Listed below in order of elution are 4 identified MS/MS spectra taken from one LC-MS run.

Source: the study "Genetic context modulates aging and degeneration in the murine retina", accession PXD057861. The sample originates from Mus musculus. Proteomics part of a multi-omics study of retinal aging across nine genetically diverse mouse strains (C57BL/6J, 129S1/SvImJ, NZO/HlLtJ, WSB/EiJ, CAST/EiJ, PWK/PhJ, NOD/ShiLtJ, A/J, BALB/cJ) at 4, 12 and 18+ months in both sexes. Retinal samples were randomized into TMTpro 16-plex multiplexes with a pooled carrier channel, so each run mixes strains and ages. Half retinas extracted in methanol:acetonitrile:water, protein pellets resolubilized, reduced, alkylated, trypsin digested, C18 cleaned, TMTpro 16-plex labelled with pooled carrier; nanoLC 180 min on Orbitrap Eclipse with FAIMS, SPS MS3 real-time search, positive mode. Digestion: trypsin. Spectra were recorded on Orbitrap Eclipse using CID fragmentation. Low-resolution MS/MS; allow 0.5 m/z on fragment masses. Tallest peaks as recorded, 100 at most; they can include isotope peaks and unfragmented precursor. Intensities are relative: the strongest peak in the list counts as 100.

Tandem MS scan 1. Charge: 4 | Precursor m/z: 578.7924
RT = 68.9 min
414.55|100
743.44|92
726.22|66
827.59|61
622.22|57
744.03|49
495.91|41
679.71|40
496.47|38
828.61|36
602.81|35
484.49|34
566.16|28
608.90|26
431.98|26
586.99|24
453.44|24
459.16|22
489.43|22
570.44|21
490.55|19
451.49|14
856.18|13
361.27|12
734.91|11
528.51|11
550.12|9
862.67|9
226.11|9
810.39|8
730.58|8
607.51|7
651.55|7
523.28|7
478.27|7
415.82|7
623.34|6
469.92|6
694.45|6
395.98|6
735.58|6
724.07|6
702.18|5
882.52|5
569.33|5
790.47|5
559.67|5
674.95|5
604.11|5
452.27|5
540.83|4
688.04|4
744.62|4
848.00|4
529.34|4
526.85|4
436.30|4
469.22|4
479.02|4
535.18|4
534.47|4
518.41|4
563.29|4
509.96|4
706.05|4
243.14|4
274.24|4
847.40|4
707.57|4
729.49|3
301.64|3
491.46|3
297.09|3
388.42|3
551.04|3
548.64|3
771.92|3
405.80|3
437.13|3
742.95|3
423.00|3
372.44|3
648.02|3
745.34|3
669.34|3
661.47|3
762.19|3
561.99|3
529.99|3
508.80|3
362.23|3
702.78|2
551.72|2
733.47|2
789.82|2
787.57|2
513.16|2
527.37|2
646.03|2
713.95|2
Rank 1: (+304.21)-HWNEWDANQPQLQSVR [firm, 99%]
Modifications: a TMTpro tag on the N-terminus; Molecular formula: C96[13C]7H151N29[15N]2O30; Cleavages seen: 8 of 15; Source protein: Beta-crystallin B3 (Crybb3, Q9JJU9); Location: 180-195; Organism: Mus musculus; Measured neutral mass: 2311.140 Da
Fragment matches: 274.24 y2 +VR | 361.27 y3 +S | 489.43 y4 +Q | 730.58 y6 +QL | 827.59 y7 +P | 586.99 b6 2+ | 679.71 b8 2+ +AN | 743.44 b9 2+ +Q | 856.18 b11 2+ +PQ | 414.55 y7 2+ or a1 | 362.23 y3 13C | 828.61 y7 13C

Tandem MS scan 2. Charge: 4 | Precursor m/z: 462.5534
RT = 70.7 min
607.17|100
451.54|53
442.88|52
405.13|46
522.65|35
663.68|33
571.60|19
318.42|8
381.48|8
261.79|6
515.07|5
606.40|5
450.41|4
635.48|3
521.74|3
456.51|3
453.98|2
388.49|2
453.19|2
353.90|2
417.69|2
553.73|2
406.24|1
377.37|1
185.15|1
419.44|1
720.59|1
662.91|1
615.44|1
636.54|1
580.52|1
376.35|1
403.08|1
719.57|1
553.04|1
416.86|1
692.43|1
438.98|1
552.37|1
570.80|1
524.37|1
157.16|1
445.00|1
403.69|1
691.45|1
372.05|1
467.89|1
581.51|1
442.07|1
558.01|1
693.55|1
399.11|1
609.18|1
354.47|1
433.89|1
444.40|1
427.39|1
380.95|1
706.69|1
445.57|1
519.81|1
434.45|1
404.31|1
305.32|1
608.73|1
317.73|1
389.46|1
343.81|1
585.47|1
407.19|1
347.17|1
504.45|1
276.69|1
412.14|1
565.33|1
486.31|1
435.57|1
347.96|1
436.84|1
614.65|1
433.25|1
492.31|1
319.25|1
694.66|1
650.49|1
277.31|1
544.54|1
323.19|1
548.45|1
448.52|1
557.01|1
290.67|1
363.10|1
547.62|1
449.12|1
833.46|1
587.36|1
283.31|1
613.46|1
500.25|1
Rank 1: (+304.21)-K(+304.21)AYGLALAK(+304.21) [firm, 98%]
Modifications: a TMTpro tag on the N-terminus, a TMTpro tag on K1 and a TMTpro tag on K9; Molecular formula: C68[13C]21H150N14[15N]6O20; Cleavages seen: 6 of 8; Source protein: Transketolase (Tkt, P40142); Location: 319-327; Organism: Mus musculus; Measured neutral mass: 1846.184 Da
Fragment matches: 451.54 y1 +K(+304.21) | 522.65 y2 +A | 261.79 y2 2+ | 635.48 y3 +L | 318.42 y3 2+ | 405.13 b2 2+ +(+304.21)-K(+304.21)A | 515.07 b4 2+ +YG | 571.60 b5 2+ +L | 607.17 b6 2+ +A | 663.68 b7 2+ +L | 636.54 y3 13C

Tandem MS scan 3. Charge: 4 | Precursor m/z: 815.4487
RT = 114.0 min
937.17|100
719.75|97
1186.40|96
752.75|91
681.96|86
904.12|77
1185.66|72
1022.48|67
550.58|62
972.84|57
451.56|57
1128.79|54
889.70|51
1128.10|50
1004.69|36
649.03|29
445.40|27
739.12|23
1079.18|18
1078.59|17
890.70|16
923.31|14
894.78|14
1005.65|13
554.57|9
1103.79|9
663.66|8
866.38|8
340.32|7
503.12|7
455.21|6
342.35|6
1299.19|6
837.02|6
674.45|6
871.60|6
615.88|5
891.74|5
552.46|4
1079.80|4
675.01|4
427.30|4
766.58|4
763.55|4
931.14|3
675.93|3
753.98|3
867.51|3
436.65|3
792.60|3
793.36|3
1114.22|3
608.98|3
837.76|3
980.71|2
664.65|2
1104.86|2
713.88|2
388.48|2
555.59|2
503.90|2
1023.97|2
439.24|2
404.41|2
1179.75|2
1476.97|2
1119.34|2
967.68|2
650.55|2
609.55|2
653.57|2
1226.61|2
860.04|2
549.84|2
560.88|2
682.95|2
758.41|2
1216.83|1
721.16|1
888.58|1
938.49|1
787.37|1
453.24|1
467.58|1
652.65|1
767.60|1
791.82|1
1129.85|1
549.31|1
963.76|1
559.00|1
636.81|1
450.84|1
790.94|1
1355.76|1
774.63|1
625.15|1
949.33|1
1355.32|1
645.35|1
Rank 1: (+304.21)-DYVDHVSQVEPVDGVVLVDPELVK(+304.21) [firm, 99%]
Modifications: a TMTpro tag on the N-terminus and a TMTpro tag on K24; Molecular formula: C135[13C]14H238N30[15N]4O46; Cleavages seen: 14 of 23; Source protein: S-arrestin (Sag, P20443); Location: 31-54; Organism: Mus musculus; Measured neutral mass: 3257.766 Da
Fragment matches: 451.56 y1 +K(+304.21) | 550.58 y2 +V | 663.66 y3 +L | 792.60 y4 +E | 889.70 y5 +P | 445.40 y5 2+ | 1004.69 y6 +D | 503.12 y6 2+ | 1103.79 y7 +V | 552.46 y7 2+ | 608.98 y8 2+ +L | 674.45 b9 2+ | 739.12 b10 2+ +E | 837.02 b12 2+ +PV | 894.78 b13 2+ +D | 923.31 b14 2+ +G | 972.84 b15 2+ +V | 1022.48 b16 2+ +V | 1078.59 b17 2+ +L | 1128.10 b18 2+ +V | 1185.66 b19 2+ +D | 871.60 y5-H2O | 664.65 y3 13C | 890.70 y5 13C | 1005.65 y6 13C | 1104.86 y7 13C

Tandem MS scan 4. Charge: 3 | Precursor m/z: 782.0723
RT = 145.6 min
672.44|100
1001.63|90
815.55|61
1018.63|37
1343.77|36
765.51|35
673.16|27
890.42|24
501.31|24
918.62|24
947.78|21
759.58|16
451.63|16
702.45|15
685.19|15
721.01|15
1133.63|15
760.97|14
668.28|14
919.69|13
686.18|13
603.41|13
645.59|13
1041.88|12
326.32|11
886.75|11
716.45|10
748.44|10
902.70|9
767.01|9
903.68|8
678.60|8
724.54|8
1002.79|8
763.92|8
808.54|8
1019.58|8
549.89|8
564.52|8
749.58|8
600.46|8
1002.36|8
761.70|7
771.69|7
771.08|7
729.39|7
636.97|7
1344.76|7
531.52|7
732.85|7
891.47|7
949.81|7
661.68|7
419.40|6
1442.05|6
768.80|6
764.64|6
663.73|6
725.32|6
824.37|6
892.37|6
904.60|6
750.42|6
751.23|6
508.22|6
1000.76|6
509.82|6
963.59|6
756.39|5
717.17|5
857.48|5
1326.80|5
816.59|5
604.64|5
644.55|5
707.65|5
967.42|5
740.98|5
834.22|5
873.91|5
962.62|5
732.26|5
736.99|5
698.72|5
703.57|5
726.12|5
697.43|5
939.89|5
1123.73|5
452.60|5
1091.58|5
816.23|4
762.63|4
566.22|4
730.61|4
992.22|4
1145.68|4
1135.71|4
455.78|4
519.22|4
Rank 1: (+304.21)-GGPADIWPLDPLNGEWFR [firm, 99%]
Modifications: a TMTpro tag on the N-terminus; Molecular formula: C104[13C]7H159N25[15N]2O29; Cleavages seen: 8 of 17; Source protein: N-acylethanolamine-hydrolyzing acid amidase (Naaa, Q9D7V9); Location: 271-288; Organism: Mus musculus; Measured neutral mass: 2343.195 Da
Fragment matches: 808.54 y6 | 1018.63 y8 +PL | 1133.63 y9 +D | 1343.77 y11 +PL | 672.44 y11 2+ | 765.51 y12 2+ +W | 963.59 y16 2+ | 992.22 y17 2+ +G | 419.40 b2 +(+304.21)-GG | 702.45 b5 +PAD | 815.55 b6 +I | 1001.63 b7 +W | 1326.80 b10 +PLD | 1019.58 y8 13C | 1344.76 y11 13C